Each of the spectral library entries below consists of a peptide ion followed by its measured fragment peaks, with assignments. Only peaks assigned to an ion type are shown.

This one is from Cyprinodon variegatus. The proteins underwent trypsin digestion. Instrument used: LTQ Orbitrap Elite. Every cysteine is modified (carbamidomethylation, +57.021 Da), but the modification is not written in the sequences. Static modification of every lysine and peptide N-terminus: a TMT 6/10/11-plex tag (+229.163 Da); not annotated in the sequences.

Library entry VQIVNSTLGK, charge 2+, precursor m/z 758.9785
{230.170, 100} = cleaved tag
{301.244, 25} = a1
{329.239, 36} = b1
{376.276, 14} = y1
{429.302, 7} = a2
{433.299, 26} = y2
{457.298, 74} = b2
{542.386, 12} = a3
{546.381, 10} = y3
{570.382, 34} = b3
{647.427, 9} = y4
{669.450, 19} = b4
{734.464, 13} = y5
{783.492, 14} = b5
{848.504, 16} = y6
{870.518, 5} = b6
{930.538, 5} = y7-17
{947.573, 16} = y7
{1188.706, 8} = y9
{1516.944, 36} = prec
Estimated confidence: almost certain, 99%

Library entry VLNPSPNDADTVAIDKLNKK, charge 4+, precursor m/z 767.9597
{212.103, 6} = NP internal
{230.170, 52} = cleaved tag
{301.243, 14} = a1
{327.130, 20} = PND internal
{329.239, 24} = b1
{376.276, 10} = y1
{414.328, 3} = a2
{439.979, 4} = y5^3+
{442.323, 34} = b2
{513.194, 5} = PNDAD internal
{528.372, 7} = a3
{556.366, 100} = b3
{606.397, 3} = y10^3+
{653.415, 4} = b4
{712.456, 9} = a5
{722.442, 4} = b5-18
{723.428, 4} = b5-17
{740.450, 31} = b5
{960.654, 3} = y4
{1317.918, 16} = y5
{1432.930, 12} = y6
{1546.012, 8} = y7
{1617.063, 35} = y8
{1716.125, 13} = y9
{1817.185, 14} = y10
{1932.198, 14} = y11
{2232.312, 6} = y14
{2329.356, 9} = y15
Estimated confidence: almost certain, 99%

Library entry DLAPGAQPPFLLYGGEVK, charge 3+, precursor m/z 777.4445
{101.071, 8} = immonium Q
{120.081, 29} = immonium F
{136.076, 17} = immonium Y
{226.118, 9} = APG internal
{230.170, 52} = cleaved tag
{342.182, 27} = PPF internal
{345.197, 55} = b1
{354.177, 13} = PGAQ internal
{358.211, 12} = PFL internal
{376.276, 50} = y1
{430.285, 8} = a2
{455.266, 28} = PPFL internal
{458.282, 29} = b2
{475.345, 24} = y2
{501.321, 8} = a3
{529.318, 100} = b3
{568.347, 11} = PPFLL internal
{661.406, 18} = y4
{683.392, 40} = b5
{718.429, 47} = y5
{726.432, 22} = a6
{754.428, 46} = b6
{881.485, 74} = y6
{994.571, 13} = y7
Estimated confidence: almost certain, 99%

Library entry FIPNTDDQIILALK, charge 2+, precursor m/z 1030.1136
{230.170, 76} = cleaved tag
{349.243, 55} = a1
{376.275, 28} = y1
{377.239, 100} = b1
{428.177, 8} = PNTD internal
{462.329, 34} = a2
{489.359, 17} = y2
{490.323, 40} = b2
{543.205, 9} = PNTDD internal
{560.397, 14} = y3
{671.264, 17} = PNTDDQ internal
{673.479, 15} = y4
{786.564, 13} = y5
{1032.509, 16} = b7
{1160.566, 10} = b8
Estimated confidence: almost certain, 99%